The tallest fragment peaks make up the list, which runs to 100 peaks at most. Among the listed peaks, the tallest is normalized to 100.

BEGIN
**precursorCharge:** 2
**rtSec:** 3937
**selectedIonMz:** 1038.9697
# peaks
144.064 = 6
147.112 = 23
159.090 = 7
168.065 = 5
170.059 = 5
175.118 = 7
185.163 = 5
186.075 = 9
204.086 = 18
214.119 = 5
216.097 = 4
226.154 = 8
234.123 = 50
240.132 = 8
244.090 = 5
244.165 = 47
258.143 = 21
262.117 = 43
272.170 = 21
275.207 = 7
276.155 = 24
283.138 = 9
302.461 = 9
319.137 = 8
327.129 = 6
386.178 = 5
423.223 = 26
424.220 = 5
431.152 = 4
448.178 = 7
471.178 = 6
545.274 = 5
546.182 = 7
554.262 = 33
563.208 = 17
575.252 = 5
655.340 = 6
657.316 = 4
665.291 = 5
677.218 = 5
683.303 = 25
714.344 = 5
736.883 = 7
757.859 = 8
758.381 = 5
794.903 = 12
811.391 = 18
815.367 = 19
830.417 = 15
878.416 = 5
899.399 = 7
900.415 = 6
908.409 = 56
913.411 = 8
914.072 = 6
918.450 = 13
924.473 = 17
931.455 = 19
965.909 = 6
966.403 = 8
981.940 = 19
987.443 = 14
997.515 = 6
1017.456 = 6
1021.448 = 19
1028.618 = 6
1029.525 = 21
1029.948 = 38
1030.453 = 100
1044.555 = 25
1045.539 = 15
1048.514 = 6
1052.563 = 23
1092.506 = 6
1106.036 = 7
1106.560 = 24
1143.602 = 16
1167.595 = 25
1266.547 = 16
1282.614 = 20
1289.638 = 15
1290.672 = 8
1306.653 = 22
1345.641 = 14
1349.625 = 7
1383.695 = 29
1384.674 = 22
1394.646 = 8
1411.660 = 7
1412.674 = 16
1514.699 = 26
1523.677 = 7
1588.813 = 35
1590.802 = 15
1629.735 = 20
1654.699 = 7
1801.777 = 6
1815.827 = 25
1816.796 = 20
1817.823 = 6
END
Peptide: NFGEDMTDDKLKEMFEK [confident]
Elemental formula: C89H137N21O32S2; Theoretical neutral mass: 2075.9180 Da; Precursor error: +3.3 ppm; Species: Nasonia vitripennis; Observed mass: 2075.925 Da; Residues whose order the peaks leave open: none
Marked peaks: precursor-NH3++ at 1030.453 | y15++ at 908.409 | a2 at 234.123 | b2 at 262.117 | precursor-H2O++ at 1029.948 | y4 at 554.262 | y11 at 1383.695 | y3 at 423.223 | y12 at 1514.699 | y9 at 1167.595 | y5 at 683.303 | y15 at 1815.827 | y2 at 276.155 | y8 at 1052.563 | y1 at 147.112 | y2-H2O at 258.143 | y13 at 1629.735 | y10 at 1282.614 | y16++ at 981.940 | y13++ at 815.367 | y6 at 811.391 | y7 at 924.473 | b5 at 563.208 | b11 at 1266.547 | b3 at 319.137 | y12++ at 757.859 | b16++ M+1 at 966.403 | b12 at 1394.646 | b14 at 1654.699 | y15-H2O++ at 899.399 | b4 at 448.178 | b13 at 1523.677 | b5-NH3 at 546.182 | b15 at 1801.777 | b16++ at 965.909 | b6-NH3 at 677.218 | y5-H2O at 665.291 | b4-NH3 at 431.152

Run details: The specimen is from Nasonia vitripennis. Proteolysis: trypsin. These spectra were measured on Q Exactive HF.